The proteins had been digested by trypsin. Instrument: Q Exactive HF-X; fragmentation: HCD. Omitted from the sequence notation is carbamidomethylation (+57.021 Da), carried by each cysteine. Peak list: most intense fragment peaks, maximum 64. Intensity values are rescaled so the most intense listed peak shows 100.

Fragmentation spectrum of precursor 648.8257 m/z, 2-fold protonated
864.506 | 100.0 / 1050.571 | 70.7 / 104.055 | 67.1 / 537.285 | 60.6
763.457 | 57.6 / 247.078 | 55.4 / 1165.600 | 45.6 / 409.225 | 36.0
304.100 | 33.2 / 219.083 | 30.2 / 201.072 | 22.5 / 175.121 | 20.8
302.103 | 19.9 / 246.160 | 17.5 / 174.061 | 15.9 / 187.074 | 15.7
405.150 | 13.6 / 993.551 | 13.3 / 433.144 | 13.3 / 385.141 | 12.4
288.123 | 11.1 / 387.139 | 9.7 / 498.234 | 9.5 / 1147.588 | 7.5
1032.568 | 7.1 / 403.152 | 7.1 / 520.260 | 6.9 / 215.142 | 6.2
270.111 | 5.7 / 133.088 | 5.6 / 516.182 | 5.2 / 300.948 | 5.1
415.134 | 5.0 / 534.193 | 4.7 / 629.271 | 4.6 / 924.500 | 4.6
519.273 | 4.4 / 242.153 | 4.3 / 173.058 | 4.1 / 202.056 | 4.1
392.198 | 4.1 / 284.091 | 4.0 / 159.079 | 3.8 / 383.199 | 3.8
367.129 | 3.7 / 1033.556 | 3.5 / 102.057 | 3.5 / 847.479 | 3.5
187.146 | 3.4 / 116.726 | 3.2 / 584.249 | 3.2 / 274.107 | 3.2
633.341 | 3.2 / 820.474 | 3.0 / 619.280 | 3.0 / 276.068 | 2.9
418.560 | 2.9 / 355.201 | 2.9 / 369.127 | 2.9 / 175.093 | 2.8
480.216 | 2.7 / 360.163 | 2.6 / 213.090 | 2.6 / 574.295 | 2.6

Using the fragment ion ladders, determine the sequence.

Precursor record: m/z 648.8257 | charge 2+ | neutral mass 1295.637 Da.

y fragments, read from the C-terminus, starting with one water and one proton (19.018):
y1 175.121: +156.103 = R
y2 246.160: +71.039 = A
y3 409.225: +163.065 = Y
y4 537.285: +128.060 = Q
y6 763.457: +226.172 = a mass that would fit L/I + L/I
y7 864.506: +101.049 = T
y8 993.551: +129.045 = E
y9 1050.571: +57.020 = G
y10 1165.600: +115.029 = D
What remains between the final y ion and the whole peptide (MH+)? 131.04 = M

b series, read from the N-terminus, starting from a proton (1.007):
b2 247.078: +246.071 = a gap that could be D + M
b3 304.100: +57.022 = G
b4 433.144: +129.044 = E
b5 534.193: +101.049 = T

The steps fix MDGET[226.172 Da]QYAR, where a mass stands for residues that they leave open.

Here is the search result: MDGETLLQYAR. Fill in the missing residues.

226.172 = LL (calculated 226.168)
Peptide mass: 1295.618 Da (calculated).

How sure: near certain
Peak annotations: 102.06 (Imm-E); 104.06 (Imm-M); 159.08 (int GE-CO); 173.06 (int DG); 175.12 (y1); 187.07 (int GE); 187.15 (int TL-CO); 215.14 (int TL); 219.08 (a2); 242.15 (int LQ); 246.16 (y2); 247.08 (b2); 270.11 (int GET-H2O); 284.09 (int DGE-H2O); 288.12 (int GET); 302.10 (int DGE); 304.10 (b3); 392.20 (y3-NH3); 403.15 (int DGET); 405.15 (a4); 409.23 (y3); 415.13 (b4-H2O); 433.14 (b4); 516.18 (b5-H2O); 519.27 (y4-H2O); 520.26 (y4-NH3); 534.19 (b5); 537.29 (y4); 574.30 (y10-H2O 2+); 629.27 (b6-H2O); 633.34 (y5-NH3); 763.46 (y6); 847.48 (y7-NH3); 864.51 (y7); 993.55 (y8); 1032.57 (y9-H2O); 1050.57 (y9); 1147.59 (y10-H2O); 1165.60 (y10)